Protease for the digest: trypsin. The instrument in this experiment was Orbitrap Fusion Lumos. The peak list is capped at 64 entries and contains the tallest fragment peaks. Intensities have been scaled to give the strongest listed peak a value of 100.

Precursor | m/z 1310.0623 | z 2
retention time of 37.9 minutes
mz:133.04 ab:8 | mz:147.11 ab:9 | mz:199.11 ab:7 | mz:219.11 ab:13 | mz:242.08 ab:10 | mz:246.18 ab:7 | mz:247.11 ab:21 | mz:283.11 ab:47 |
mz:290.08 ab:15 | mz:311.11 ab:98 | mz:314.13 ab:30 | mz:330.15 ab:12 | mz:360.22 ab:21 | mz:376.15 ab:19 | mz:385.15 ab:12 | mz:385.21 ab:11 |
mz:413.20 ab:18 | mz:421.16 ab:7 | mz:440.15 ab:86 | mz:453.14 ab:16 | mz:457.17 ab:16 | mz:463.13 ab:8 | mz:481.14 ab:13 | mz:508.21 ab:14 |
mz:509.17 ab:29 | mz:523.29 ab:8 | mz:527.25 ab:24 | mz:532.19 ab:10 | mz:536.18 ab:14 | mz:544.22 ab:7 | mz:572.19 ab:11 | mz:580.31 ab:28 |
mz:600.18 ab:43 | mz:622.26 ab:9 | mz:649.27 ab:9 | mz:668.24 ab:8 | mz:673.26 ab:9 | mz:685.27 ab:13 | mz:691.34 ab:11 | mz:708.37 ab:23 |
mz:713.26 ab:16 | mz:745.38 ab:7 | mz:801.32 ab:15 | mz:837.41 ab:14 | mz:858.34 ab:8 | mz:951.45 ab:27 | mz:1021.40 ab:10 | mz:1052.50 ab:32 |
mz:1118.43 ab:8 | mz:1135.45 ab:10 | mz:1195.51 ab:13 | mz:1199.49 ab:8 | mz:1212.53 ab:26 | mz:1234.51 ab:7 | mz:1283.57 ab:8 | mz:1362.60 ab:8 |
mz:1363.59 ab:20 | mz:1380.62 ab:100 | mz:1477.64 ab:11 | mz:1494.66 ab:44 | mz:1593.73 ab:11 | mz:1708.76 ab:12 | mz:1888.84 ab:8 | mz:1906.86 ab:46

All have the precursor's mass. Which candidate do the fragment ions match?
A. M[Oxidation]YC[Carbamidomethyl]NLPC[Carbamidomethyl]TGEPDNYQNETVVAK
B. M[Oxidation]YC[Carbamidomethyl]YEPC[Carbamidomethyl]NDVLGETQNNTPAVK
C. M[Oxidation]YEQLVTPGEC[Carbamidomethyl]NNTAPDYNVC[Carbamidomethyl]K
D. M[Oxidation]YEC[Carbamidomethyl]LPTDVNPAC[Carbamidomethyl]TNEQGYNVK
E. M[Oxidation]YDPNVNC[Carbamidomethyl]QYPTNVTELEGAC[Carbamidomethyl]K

M[Oxidation]YEC[Carbamidomethyl]LPTDVNPAC[Carbamidomethyl]TNEQGYNVK, candidate D. Match counts for b and y ions: 2 for A, 3 for B, 3 for C, 20 for D and 2 for E.

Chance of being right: 99%
Fragment ions: 147.11 (y1) | 246.18 (y2) | 360.22 (y3) | 523.29 (y4) | 580.31 (y5) | 708.37 (y6) | 837.41 (y7) | 951.45 (y8) | 1052.50 (y9) | 1212.53 (y10) | 1283.57 (y11) | 1380.62 (y12) | 1494.66 (y13) | 1593.73 (y14) | 1708.76 (y15) | 1906.86 (y17) | 311.11 (b2) | 440.15 (b3) | 600.18 (b4) | 713.26 (b5) | 691.34 (y6-NH3) | 1195.51 (y10-NH3) | 1362.60 (y12-H2O) | 1363.59 (y12-NH3) | 1477.64 (y13-NH3) | 1888.84 (y17-H2O) | 247.11 (b2-CH4SO) | 376.15 (b3-CH4SO) | 536.18 (b4-CH4SO) | 649.27 (b5-CH4SO) | 283.11 (a2) | 572.19 (a4) | 685.27 (a5) | 199.11 (int PT) | 290.08 (int EC[Carbamidomethyl]) | 314.13 (int PTD) | 413.20 (int PTDV) | 453.14 (int YEC[Carbamidomethyl]) | 527.25 (int PTDVN) | 544.22 (int PAC[Carbamidomethyl]TN) | 673.26 (int PAC[Carbamidomethyl]TNE) | 133.04 (imm C(cam))